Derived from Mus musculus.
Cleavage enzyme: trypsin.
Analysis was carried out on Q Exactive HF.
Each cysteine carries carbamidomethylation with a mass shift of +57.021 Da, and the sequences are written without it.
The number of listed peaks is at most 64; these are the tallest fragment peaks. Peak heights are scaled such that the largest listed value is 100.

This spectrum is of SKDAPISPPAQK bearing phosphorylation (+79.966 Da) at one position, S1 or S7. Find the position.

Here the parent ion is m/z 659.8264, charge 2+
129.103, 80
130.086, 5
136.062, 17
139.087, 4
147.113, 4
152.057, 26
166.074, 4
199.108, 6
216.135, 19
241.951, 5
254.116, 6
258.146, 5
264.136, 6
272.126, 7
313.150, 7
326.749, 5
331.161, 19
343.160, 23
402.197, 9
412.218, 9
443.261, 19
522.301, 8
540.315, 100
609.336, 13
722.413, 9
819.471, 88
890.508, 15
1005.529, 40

The site is S7: SKDAPIS[Phospho]PPAQK. A modification at S7 accounts for b2 at 216.135, b3 at 331.161 and b4 at 402.197, whereas one at S1 does not.

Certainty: near certain
Peaks accounted for:
129.10 → y1-H2O
130.09 → y1-NH3
147.11 → y1
199.11 → b2-NH3
216.14 → b2
258.15 → y2-NH3
313.15 → b3-H2O
331.16 → b3
402.20 → b4
412.22 → KDAP internal
443.26 → y4
540.32 → y5
609.34 → y6-H3PO4
722.41 → y7-H3PO4
819.47 → y8-H3PO4
890.51 → y9-H3PO4
1005.53 → y10-H3PO4